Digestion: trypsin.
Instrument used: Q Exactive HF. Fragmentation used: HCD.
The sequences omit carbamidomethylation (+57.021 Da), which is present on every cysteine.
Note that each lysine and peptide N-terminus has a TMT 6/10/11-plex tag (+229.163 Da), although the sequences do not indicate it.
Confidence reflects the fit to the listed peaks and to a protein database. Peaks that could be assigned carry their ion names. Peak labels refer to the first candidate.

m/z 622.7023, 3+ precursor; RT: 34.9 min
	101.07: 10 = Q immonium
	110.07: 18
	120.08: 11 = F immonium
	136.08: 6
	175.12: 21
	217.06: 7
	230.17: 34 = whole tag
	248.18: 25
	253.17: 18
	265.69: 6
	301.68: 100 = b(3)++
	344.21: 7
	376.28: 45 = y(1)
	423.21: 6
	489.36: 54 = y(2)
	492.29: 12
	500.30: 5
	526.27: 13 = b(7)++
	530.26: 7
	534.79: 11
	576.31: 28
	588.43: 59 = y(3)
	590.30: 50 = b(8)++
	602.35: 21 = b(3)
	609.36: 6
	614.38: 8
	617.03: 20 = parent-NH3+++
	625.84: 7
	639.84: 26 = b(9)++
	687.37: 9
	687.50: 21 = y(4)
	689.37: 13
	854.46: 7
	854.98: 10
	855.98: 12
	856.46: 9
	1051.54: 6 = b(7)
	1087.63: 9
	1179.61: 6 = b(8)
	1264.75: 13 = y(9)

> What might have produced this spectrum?
1) RTN(deam)STFNQVVLK, 98%

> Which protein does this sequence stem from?
Large ribosomal subunit protein eL18 (Rpl18, P12001), residues 38 to 49 (not unique: other genes encoding it, 1).

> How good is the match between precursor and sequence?
The m/z calculates to 622.6998, so the error is +4.0 ppm.